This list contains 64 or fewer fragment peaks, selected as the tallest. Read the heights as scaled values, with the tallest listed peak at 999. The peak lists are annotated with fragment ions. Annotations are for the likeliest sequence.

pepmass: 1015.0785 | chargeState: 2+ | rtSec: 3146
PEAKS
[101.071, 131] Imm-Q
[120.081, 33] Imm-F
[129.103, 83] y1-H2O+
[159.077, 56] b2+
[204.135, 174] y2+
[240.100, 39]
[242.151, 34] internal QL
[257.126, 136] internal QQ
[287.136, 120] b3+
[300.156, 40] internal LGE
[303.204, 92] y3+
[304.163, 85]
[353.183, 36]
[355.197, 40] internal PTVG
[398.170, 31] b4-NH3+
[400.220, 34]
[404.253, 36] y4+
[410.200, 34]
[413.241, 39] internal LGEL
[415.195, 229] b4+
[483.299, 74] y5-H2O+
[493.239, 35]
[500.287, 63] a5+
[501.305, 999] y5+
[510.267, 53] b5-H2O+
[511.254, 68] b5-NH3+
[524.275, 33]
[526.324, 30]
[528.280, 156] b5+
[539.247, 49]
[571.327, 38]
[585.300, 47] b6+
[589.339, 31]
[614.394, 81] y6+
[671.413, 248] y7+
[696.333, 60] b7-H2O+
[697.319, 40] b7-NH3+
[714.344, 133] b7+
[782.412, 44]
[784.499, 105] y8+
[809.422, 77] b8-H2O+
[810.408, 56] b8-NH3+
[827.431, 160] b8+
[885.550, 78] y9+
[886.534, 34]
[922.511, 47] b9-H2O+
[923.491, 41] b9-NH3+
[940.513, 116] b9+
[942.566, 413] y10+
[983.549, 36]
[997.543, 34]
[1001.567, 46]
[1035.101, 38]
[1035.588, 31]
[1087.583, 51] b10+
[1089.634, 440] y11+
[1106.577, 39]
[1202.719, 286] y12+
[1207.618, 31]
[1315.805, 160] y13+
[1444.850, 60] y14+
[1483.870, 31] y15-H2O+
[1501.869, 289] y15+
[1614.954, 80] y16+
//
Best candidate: SAQQLGELLFGTLGLPTVGK
P(correct): 99%
PTMs: none
Formula: C92H153N23O28
Precursor mass error: +8.3 ppm
Bonds covered: 17 of 19
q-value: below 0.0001
From protein: DNA polymerase I (polA, Q72ES3)
Residues: 666-685
Taxon: Nitratidesulfovibrio vulgaris

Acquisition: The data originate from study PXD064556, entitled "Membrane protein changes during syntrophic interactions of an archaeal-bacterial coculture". The study covers Nitratidesulfovibrio vulgaris str. Hildenborough and Methanococcus maripaludis S2. The sample: material: whole cells; medium: CCMA medium, anaerobic, 37 °C; time: stationary phase. Digestion was done with trypsin. Which instrument and fragmentation? Orbitrap Exploris 480 and HCD.